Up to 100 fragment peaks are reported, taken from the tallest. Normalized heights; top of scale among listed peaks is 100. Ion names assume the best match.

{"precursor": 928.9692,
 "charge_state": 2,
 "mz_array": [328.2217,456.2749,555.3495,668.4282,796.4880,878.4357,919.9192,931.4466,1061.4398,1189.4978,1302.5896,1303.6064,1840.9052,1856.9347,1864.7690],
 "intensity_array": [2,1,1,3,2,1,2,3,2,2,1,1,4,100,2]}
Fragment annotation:
1061.44  y9
1189.50  y10 +Q
1302.59  y11 +L
328.22  b2 +K(+86.04)I
456.27  b3 +Q
555.35  b4 +V
668.43  b5 +L
796.49  b6 +Q
Match: K(+86.04)IQVLQQQADDAEER
ID confidence: tentative, 40%
Alternatives: something unlisted [tentative, 60%]
Observed mass: 1855.924 Da

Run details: Sample species: Mus musculus. Sample conditions: material: kidney. Proteins were digested with trypsin. The mass spectrometer was timsTOF Pro. These are deconvoluted peaks, so an ion of higher charge, the precursor included, can appear at its 1+ m/z.